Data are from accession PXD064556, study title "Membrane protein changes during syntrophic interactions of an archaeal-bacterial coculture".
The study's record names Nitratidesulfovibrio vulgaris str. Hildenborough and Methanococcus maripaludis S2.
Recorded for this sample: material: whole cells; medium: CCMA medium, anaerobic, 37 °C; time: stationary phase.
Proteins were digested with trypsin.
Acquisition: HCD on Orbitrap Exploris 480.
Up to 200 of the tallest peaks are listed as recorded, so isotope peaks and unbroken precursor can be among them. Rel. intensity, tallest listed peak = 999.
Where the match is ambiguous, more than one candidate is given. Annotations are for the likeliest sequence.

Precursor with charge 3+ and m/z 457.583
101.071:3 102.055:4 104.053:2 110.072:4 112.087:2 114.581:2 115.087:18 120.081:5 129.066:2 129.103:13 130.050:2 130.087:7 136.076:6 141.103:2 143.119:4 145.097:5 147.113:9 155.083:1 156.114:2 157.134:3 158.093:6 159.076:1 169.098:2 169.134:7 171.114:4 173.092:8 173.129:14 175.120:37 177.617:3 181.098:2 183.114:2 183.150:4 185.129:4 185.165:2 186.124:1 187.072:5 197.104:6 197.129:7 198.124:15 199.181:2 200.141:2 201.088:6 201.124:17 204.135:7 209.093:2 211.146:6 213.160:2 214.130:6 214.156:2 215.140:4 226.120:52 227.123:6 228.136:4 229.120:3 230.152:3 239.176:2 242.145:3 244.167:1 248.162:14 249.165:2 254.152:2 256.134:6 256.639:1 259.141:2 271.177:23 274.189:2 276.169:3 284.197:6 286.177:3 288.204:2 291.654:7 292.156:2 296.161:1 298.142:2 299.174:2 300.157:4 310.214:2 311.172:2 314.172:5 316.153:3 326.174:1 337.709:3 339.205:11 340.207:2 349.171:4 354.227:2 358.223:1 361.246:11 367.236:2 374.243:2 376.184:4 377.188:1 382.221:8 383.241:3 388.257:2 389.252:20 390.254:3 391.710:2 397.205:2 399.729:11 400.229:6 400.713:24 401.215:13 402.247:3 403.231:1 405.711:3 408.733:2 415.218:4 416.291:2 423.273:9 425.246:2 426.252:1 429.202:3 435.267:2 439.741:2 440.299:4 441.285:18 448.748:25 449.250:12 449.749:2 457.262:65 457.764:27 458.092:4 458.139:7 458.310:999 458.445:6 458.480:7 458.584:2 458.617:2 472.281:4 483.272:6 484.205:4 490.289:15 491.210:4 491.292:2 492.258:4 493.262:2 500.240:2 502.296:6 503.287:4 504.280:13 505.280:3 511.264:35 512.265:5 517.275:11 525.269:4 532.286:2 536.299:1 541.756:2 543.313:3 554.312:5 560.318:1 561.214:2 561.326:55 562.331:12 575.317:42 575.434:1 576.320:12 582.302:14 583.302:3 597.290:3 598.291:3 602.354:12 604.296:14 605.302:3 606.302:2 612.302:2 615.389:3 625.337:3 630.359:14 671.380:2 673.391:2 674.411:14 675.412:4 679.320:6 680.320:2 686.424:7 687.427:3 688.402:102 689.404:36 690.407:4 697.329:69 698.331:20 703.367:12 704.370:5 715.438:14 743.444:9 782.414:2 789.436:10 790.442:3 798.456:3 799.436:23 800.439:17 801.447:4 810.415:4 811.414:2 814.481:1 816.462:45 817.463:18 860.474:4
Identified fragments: y1 +K (147.113) | y2 +T (248.162) | y3 +L (361.246) | y4 +E (490.289) | y5 +A (561.326) | y6 +I (674.411) | y6 2+ (337.709) | y7 +D (789.436) | y8 +A (860.474) | b2 +GR (214.130) | b4 +PA (382.221) | b5 +E (511.264) | b5 2+ (256.134) | b6 +A (582.302) | b6 2+ (291.654) | b7 +D (697.329) | b7 2+ (349.171) | b8 +I (810.415) | b8 2+ (405.711) | y1-H2O (129.103) | y1-NH3 (130.087) | y2-H2O (230.152) | y4-H2O (472.281) | y5-H2O (543.313) | b2-NH3 (197.104) | b7-H2O (679.320) | a4 (354.227) | a5 (483.272) | a8 (782.414) | int. IAE-H2O (296.161) | int. PAE (298.142) | int. ADI (300.157) | int. IAE (314.172) | int. AELT (415.218) | int. EADI (429.202) | int. PAEAD (484.205) | int. PAEADI (597.290) | immonium E (102.055) | immonium R-NH3 (112.087) | y2 isotope (249.165) | b5 2+ isotope (256.639) | b6 2+ isotope (292.156) | y4 isotope (491.292) | b5 isotope (512.265) | y5 isotope (562.331) | b6 isotope (583.302) | y6 isotope (675.412) | b7-H2O isotope (680.320) | b7 isotope (698.331) | y7 isotope (790.442) | b8 isotope (811.414)
Proposed sequence: GRPAEADIAELTK
How sure: 0.99
Explained intensity: 17%; Cleavages seen: 10 of 12; Source protein: Phosphoenolpyruvate synthase (DVU_1833, Q72B07); Measured neutral mass: 1369.727 Da